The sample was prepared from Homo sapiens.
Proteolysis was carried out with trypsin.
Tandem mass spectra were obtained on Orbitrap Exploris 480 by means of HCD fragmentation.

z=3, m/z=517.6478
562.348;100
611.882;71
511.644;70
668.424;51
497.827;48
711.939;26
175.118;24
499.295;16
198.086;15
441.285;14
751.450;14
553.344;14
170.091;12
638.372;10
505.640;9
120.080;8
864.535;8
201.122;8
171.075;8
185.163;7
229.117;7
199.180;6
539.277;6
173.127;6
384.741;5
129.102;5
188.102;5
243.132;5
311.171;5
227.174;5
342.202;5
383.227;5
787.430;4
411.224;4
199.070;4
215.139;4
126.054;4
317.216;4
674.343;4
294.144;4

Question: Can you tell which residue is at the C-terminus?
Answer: R, that is, arginine.

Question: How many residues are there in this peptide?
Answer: The peptide is 13 residues long.

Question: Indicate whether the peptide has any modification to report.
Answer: Nope.

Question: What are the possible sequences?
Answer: QSLVELLIRPVQR 99%

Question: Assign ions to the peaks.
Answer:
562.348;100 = y9++
611.882;71 = y10++
511.644;70 = parent-H2O+++
668.424;51 = y11++
497.827;48 = y8++
711.939;26 = y12++
175.118;24 = y1
499.295;16 = y4
198.086;15 = b2-H2O
441.285;14 = y7++
751.450;14 = y6-NH3
553.344;14 = y9-H2O++
170.091;12 = ?
638.372;10 = y5-NH3
505.640;9 = ?
120.080;8 = ?
864.535;8 = y7-NH3
201.122;8 = int(SL)
171.075;8 = ?
185.163;7 = ?
229.117;7 = int(VE)
199.180;6 = int(LL-CO)
539.277;6 = b5-H2O
173.127;6 = int(SL-CO)
384.741;5 = y6++
129.102;5 = ?
188.102;5 = a2
243.132;5 = int(EL)
311.171;5 = b3-H2O
227.174;5 = int(LL)
342.202;5 = int(LVE)
383.227;5 = ?
787.430;4 = ?
411.224;4 = b4-NH3
199.070;4 = b2-NH3
215.139;4 = int(EL-CO)
126.054;4 = ?
317.216;4 = ?
674.343;4 = ?
294.144;4 = ?

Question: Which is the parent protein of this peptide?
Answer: Protein ECT2 (ECT2, Q9H8V3), residues 587 to 599.

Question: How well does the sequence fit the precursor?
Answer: Calc. m/z 517.6507, error -5.7 ppm.